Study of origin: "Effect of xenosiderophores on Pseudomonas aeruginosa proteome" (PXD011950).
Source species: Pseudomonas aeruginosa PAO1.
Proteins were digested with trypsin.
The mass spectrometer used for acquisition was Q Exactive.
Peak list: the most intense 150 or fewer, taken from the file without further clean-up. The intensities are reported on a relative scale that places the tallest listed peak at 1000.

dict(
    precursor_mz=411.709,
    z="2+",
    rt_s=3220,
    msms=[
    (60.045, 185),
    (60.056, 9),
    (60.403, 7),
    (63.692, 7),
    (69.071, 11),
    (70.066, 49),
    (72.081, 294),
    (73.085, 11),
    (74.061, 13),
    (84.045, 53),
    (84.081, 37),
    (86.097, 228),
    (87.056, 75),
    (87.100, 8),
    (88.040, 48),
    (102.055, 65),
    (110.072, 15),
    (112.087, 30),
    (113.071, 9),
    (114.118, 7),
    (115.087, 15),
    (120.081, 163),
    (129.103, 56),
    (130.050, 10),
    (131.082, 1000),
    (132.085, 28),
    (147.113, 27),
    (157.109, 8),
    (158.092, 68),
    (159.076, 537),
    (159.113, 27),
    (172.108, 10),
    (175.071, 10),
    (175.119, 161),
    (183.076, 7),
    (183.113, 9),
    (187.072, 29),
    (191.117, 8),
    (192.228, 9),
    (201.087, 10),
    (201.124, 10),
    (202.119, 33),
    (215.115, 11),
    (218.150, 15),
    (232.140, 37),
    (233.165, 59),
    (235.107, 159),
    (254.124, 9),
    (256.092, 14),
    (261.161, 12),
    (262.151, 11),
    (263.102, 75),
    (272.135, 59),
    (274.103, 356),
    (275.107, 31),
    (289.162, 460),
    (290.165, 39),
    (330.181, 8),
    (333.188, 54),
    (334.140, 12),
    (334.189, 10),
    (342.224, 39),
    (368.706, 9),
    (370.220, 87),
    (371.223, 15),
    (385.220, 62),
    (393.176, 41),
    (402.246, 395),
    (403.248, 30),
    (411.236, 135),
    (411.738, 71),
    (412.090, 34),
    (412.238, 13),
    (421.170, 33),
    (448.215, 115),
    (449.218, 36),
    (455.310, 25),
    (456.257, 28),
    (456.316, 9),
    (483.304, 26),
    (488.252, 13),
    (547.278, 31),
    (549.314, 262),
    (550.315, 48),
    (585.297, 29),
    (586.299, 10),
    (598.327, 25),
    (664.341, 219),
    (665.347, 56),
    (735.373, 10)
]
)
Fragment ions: 175.119 y1, 232.140 y2, 289.162 y3, 402.246 y4, 549.314 y5, 664.341 y6, 735.373 y7, 159.076 b2, 274.103 b3, 421.170 b4, 157.109 y1-H2O, 158.092 y1-NH3, 215.115 y2-NH3, 272.135 y3-NH3, 385.220 y4-NH3, 256.092 b3-H2O, 60.045 a1, 131.082 a2, 393.176 a4, 187.072 internal-AD, 233.165 internal-FI-CO, 235.107 internal-DF-CO, 261.161 internal-FI, 263.102 internal-DF, 334.140 internal-ADF, 86.097 L/I immonium, 88.040 D immonium, 112.087 R-NH3 immonium, 120.081 F immonium, 87.100 L/I immonium iso1, 132.085 a2 iso1, 275.107 b3 iso1, 290.165 y3 iso1, 403.248 y4 iso1, 550.315 y5 iso1, 665.347 y6 iso1
Leading candidate: SADFIGGR
Match probability: 99%
Modifications: none
Theoretical neutral mass: 821.4032 Da
Matched intensity: 74%
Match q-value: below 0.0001
Protein: Porin D (oprD, P32722)
Residues: 206-213
Protein's organism: Pseudomonas aeruginosa
Residues the ladder does not order: none
Likely co-fragmented peptide: RGGVIDSVDASR (3+), giving 262.151 y2, 333.188 y3, 370.220 b4, 448.215 y4, 483.304 b5, 598.327 b6